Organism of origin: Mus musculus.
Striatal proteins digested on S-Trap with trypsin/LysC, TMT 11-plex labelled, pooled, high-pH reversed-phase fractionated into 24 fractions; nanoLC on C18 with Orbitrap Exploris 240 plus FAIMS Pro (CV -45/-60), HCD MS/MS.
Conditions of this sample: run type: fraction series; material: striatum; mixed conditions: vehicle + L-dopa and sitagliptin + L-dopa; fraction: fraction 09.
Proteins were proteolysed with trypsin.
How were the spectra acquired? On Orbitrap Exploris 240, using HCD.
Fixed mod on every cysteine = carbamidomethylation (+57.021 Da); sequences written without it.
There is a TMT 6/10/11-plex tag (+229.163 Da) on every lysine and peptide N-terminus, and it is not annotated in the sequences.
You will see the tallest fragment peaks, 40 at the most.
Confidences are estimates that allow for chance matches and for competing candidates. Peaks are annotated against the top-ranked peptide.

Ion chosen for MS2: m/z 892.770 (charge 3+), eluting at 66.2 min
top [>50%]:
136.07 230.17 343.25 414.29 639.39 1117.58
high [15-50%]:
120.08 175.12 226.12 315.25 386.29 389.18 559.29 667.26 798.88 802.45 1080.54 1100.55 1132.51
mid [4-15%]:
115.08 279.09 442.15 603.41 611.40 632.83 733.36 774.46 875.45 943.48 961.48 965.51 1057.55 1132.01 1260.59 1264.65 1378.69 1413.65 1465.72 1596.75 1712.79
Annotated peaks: imm(F) at 120.08, imm(Y) at 136.07, y1 at 175.12, int PQ at 226.12, tag ion at 230.17, int YD at 279.09, a1 at 315.25, b1 at 343.25, a2 at 386.29, int PQY at 389.18, b2 at 414.29, int YYD at 442.15, y7^2+ at 559.29, y3 at 603.41, a4 at 611.40, y8^2+ at 632.83, b4 at 639.39, int PQYYD at 667.26, y10^2+ at 733.36, a5 at 774.46, y11^2+ at 798.88, b5 at 802.45, y5-NH3 at 875.45, int PQCEAK at 943.48, b6 at 965.51, b7 at 1080.54, y7-NH3 at 1100.55, y7 at 1117.58, y16^2+ at 1132.01, y16^2+ 13C at 1132.51, y8 at 1264.65, y9 at 1378.69, y10 at 1465.72, y11 at 1596.75
Matches:
1) IAPQYYDMSNFPQCEAKR (0.99)
Molecular formula: C113[13C]8H184N28[15N]2O34S2 | Explained intensity: 95% | Backbone bonds with an ion: 12 of 17 | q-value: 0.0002 | Protein match: ATP-dependent RNA helicase DHX15 (Dhx15, O35286) | Species: Mus musculus | Stretches of unproven order: P3-Q4, P12-E15, A16-K17